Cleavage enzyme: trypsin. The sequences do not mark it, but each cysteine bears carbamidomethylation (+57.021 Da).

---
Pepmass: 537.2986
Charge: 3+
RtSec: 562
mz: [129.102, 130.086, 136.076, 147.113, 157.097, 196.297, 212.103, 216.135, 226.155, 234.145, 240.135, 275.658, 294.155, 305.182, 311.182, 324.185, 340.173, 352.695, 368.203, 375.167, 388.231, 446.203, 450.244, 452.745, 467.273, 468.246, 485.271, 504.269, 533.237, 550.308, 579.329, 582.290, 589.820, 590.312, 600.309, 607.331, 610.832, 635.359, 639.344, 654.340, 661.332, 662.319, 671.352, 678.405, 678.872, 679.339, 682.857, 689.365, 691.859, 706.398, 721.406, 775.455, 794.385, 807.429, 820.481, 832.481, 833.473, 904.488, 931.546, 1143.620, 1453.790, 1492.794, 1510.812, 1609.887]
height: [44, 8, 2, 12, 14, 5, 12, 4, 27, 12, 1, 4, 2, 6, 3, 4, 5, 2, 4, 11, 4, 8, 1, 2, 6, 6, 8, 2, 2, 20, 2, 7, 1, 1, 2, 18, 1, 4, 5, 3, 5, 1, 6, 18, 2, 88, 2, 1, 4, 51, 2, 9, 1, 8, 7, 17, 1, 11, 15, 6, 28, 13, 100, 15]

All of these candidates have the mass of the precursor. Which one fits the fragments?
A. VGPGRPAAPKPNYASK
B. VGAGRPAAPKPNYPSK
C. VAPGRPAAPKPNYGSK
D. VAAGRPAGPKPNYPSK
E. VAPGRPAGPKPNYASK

A fits best. b and y ions matched in the spectrum: 19 for A, 6 for B, 3 for C, 3 for D and 13 for E.

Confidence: 99%
Ions assigned:
129.10 a2
130.09 y1-NH3
136.08 Y immonium
147.11 y1
157.10 b2
212.10 int(PN)
216.14 y2-H2O
226.16 a3
234.15 y2
240.14 int(PAA)
305.18 y3
311.18 int(PGR)
340.17 y6²⁺
368.20 int(GPGR)
375.17 int(PNY)
446.20 int(PNYA)
450.24 b5-NH3
452.75 y8²⁺
467.27 b5
468.25 y4
485.27 y14³⁺
533.24 int(PNYAS)
550.31 int(PGRPAA)
582.29 y5
635.36 b7
661.33 y6-H2O
662.32 y6-NH3
671.35 int(PKPNYA)
678.41 a8
678.87 y13²⁺
679.34 y6
706.40 b8
807.43 y7
904.49 y8
931.55 b10
1143.62 y11
1453.79 y14
1492.79 y15-H2O
1510.81 y15
1609.89 precursor